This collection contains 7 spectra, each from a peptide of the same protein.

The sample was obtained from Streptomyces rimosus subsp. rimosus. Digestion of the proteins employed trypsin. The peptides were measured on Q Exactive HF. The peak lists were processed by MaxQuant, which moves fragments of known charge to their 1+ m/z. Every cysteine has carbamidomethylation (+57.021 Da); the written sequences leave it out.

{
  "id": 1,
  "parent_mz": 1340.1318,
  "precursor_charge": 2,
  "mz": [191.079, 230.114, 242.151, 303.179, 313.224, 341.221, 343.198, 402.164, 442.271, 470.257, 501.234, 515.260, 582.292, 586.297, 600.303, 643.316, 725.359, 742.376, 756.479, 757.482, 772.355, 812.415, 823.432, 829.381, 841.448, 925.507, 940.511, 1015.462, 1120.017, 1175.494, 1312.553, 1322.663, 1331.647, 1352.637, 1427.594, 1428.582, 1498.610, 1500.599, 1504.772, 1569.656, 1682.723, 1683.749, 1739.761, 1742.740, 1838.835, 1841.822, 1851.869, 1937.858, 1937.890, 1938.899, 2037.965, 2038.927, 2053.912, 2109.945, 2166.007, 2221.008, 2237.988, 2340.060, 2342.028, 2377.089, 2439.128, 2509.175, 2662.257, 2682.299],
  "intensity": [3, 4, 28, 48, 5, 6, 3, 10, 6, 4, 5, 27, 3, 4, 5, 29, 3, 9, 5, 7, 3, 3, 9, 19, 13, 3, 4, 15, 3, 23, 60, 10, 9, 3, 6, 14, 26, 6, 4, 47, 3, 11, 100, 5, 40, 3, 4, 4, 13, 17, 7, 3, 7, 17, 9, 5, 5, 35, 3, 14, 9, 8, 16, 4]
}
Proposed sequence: GIAVTQGDVVGLAADHCWGEGAPDGAR [0.99]
Ions assigned:
mz,ion
230.11,internal TQ
242.15,b3
303.18,y3
313.22,a4
341.22,b4
402.16,internal TQGD
442.27,b5
515.26,y5
586.30,y6
643.32,y7
725.36,b8-17
742.38,b8
772.36,y8
823.43,b9-18
829.38,y9
841.45,b9
940.51,b10
1015.46,y10
1175.49,y11
1312.55,y12
1427.59,y13
1498.61,y14
1504.77,b16
1569.66,y15
1682.72,y16
1739.76,y17
1838.84,y18
1937.89,y19
1938.90,y19+i
2109.95,y21
2221.01,y22-17
2237.99,y22
2377.09,b24
2509.18,y25

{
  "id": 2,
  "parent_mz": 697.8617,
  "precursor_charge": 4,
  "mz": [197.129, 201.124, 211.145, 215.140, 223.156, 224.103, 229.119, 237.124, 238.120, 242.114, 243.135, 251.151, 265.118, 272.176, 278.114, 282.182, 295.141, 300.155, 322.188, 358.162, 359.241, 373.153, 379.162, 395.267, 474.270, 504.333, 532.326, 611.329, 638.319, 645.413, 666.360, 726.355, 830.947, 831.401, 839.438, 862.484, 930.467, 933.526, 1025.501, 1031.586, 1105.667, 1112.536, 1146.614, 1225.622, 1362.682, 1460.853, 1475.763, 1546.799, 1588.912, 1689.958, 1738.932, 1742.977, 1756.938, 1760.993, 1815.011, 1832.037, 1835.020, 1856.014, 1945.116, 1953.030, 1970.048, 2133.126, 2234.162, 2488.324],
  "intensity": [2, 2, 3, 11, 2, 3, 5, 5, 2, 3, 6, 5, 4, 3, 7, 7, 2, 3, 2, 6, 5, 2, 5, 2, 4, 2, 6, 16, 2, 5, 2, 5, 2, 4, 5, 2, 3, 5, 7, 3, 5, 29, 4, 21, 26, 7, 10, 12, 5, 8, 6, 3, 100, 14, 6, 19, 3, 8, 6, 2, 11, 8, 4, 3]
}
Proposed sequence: LEGPSATYNVPLALHLSGELDHDALR [0.99]
Ions assigned:
mz,ion
197.13,internal VP
201.12,internal LS
211.15,internal PL
215.14,a2
223.16,internal LH-28
224.10,internal GPS-18
229.12,internal LD
237.12,internal TY-28
242.11,internal GPS
243.14,b2
251.15,internal LH
265.12,internal TY
278.11,internal YN
282.18,internal PLA
300.16,b3
322.19,internal ALH
358.16,internal ELD
359.24,y3
379.16,internal TYN
395.27,internal PLAL
474.27,y4
532.33,internal PLALH
611.33,y5
638.32,b7-18
645.41,internal PLALHL
726.36,y6
839.44,y7
1025.50,y9
1112.54,y10
1225.62,y11
1362.68,y12
1475.76,y13
1546.80,y14
1738.93,y16-18
1756.94,y16
1856.01,y17
1953.03,y18-17
1970.05,y18
2133.13,y19
2234.16,y20

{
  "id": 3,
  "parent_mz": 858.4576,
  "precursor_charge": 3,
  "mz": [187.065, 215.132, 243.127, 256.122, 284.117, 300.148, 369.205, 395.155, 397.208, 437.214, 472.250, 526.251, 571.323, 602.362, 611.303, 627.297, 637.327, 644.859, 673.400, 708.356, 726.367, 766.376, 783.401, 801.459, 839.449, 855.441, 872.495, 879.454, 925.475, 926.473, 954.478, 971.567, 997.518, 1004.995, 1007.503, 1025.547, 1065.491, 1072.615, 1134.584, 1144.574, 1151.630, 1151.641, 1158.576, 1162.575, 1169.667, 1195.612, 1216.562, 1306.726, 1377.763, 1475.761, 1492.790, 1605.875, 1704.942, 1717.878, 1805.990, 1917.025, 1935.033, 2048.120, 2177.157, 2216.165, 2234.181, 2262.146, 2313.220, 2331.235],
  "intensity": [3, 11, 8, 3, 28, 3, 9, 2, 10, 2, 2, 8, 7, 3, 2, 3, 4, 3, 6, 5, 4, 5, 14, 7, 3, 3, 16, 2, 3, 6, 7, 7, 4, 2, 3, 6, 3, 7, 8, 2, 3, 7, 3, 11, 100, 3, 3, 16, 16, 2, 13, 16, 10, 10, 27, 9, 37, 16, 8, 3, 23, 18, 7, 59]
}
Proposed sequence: IEPGEIETVLDAHPTVAQATVNLR [0.99]
Ions assigned:
mz,ion
397.21,b4
437.21,internal LDAH
526.25,b5
602.36,y5
627.30,internal PGEIET
644.86,y12-18^2
673.40,y6
801.46,y7
872.50,y8
971.57,y9
1072.62,y10
1134.58,b22-18^2
1169.67,y11
1306.73,y12
1377.76,y13
1475.76,y14-17
1492.79,y14
1605.88,y15
1704.94,y16
1805.99,y17
1917.03,y18-18
1935.03,y18
2048.12,y19
2177.16,y20
2216.17,y21-18
2234.18,y21
2313.22,y22-18
2331.24,y22

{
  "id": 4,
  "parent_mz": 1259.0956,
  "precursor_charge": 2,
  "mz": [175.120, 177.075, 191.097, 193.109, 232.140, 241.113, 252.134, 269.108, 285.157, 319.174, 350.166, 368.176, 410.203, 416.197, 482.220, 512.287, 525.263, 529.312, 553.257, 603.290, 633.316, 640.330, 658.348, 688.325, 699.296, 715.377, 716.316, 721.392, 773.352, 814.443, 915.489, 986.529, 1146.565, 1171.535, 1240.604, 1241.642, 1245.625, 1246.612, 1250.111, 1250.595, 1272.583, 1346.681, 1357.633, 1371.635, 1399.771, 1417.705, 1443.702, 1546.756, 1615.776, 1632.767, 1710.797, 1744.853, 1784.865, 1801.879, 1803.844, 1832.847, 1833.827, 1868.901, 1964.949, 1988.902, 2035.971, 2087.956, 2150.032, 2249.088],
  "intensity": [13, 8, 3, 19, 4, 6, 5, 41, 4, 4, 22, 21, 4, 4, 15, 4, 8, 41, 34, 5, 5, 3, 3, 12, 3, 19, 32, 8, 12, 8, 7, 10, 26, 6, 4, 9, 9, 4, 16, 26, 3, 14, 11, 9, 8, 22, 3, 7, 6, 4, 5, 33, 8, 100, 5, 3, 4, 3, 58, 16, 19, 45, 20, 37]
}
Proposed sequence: HMVNAYGPTEATVCATVGEPLSGR [0.99]
Ions assigned:
mz,ion
175.12,y1
232.14,y2
241.11,a2
269.11,b2
285.16,internal VNA
319.17,y3
350.17,b3-18
368.18,b3
416.20,internal MVNA
482.22,b4
512.29,y5-17
525.26,a5
529.31,y5
553.26,b5
658.35,y6
688.33,a6
699.30,b6-17
715.38,y7
716.32,b6
773.35,b7
814.44,y8
915.49,y9
986.53,y10
1146.57,y11
1171.54,b11
1245.63,y12
1250.11,prec-18^2
1250.60,prec-17^2
1272.58,b12
1346.68,y13
1371.64,b13
1417.71,y14
1546.76,y15
1744.85,y17
1784.87,y18-17
1801.88,y18
1964.95,y19
1988.90,b19
2035.97,y20
2150.03,y21
2249.09,y22

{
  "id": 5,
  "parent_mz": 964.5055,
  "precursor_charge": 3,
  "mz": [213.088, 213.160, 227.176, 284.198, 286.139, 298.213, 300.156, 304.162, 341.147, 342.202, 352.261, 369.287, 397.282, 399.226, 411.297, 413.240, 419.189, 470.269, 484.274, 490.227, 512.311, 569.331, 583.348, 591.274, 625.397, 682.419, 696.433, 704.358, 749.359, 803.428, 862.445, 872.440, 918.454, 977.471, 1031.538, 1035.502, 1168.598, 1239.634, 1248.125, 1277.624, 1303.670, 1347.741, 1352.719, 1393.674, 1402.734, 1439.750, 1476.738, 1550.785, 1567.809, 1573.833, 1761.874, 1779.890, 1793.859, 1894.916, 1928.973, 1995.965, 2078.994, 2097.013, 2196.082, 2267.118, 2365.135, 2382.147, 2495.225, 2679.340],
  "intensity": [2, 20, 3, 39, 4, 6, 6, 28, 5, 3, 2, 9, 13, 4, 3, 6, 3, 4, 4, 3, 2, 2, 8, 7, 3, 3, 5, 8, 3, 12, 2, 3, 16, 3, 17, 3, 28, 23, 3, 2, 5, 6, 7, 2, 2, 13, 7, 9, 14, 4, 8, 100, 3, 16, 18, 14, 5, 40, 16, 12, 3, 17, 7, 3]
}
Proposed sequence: LVALLDAVTTDPDQSLAHLDVLTADER [0.99]
Ions assigned:
mz,ion
213.09,internal DP
213.16,b2
227.18,internal LL
284.20,b3
286.14,internal DAV
298.21,internal ALL
300.16,internal LDA
304.16,y2
341.15,internal PDQ
342.20,internal LLD
369.29,a4
397.28,b4
399.23,internal LDAV
413.24,internal ALLD
419.19,y3
490.23,y4
591.27,y5
625.40,b6
696.43,b7
704.36,y6
803.43,y7
918.45,y8
1031.54,y9
1168.60,y10
1239.63,y11
1248.13,y23^2
1352.72,y12
1439.75,y13
1550.79,y14-17
1567.81,y14
1761.87,y16-18
1779.89,y16
1894.92,y17
1995.97,y18
2078.99,y19-18
2097.01,y19
2196.08,y20
2267.12,y21
2365.14,y22-17
2382.15,y22
2495.23,y23
2679.34,y25

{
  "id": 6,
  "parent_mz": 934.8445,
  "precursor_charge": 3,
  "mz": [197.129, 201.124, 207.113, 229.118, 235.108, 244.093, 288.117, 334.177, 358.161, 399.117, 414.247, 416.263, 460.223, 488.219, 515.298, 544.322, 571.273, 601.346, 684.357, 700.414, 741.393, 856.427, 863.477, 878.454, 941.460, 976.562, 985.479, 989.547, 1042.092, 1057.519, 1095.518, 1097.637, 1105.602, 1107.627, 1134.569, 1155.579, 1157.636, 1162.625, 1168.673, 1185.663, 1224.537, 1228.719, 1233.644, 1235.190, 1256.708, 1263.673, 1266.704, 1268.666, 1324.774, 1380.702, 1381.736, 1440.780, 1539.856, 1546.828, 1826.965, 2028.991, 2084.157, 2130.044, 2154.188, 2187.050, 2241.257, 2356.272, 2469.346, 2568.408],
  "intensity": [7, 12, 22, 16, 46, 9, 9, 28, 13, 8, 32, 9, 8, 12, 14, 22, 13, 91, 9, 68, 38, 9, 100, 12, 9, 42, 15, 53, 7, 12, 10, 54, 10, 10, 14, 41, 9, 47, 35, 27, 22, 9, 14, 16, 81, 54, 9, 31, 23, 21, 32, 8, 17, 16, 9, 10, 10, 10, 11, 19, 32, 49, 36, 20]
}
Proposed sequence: AYVLDSALRPVAPSVTGELYVGGAGLAR [0.99]
Ions assigned:
mz,ion
197.13,internal PV
201.12,internal VT
207.11,a2
229.12,internal LD
235.11,b2
334.18,b3
416.26,y4
544.32,y6
571.27,internal PSVTGE
601.35,y7
700.41,y8
863.48,y9
976.56,y10
989.55,b9
1042.09,y21^2
1105.60,y11
1162.63,y12
1185.66,b11
1235.19,y25^2
1256.71,b12
1263.67,y13
1440.78,b14
1539.86,b15
1546.83,y16
1826.97,b18
2241.26,y23
2356.27,y24
2469.35,y25
2568.41,y26

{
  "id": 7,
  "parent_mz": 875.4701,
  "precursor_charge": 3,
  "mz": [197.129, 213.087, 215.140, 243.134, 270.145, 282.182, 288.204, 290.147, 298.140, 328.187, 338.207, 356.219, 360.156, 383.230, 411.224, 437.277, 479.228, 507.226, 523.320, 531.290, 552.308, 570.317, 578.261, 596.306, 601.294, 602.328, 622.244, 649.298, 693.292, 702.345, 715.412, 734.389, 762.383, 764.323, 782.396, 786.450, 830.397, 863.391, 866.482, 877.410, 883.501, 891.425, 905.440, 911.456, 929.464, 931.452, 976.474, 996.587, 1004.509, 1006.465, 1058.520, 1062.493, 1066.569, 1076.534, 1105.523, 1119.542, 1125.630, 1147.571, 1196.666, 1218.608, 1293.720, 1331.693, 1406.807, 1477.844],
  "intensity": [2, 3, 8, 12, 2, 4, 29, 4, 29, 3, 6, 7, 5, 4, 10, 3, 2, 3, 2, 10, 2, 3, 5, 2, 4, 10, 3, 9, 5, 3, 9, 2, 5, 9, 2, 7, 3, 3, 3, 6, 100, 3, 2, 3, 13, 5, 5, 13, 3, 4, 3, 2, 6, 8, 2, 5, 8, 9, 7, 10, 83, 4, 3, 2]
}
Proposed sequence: ELLVDPDFFAALPAELPALAGADLR [0.99]
Ions assigned:
mz,ion
213.09,internal DP
215.14,a2
243.13,b2
282.18,internal ALP
288.20,y2
298.14,internal PAE
328.19,internal LVD
338.21,b3-18
356.22,b3
360.16,internal PDF
411.22,internal LPAE
437.28,b4-18
507.23,internal PDFF
531.29,y5
552.31,b5-18
570.32,b5
578.26,internal PDFFA
602.33,y6
649.30,internal PDFFAA
715.41,y7
782.40,b7
786.45,y8
866.48,y9-17
883.50,y9
911.46,b8-18
929.46,b8
996.59,y10
1058.52,b9-18
1076.53,b9
1125.63,y11
1147.57,b10
1196.67,y12
1218.61,b11
1293.72,y13
1331.69,b12
1406.81,y14
1477.84,y15

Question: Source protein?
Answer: Tyrocidine synthase 3 (tycC3, A0ABY3YY77).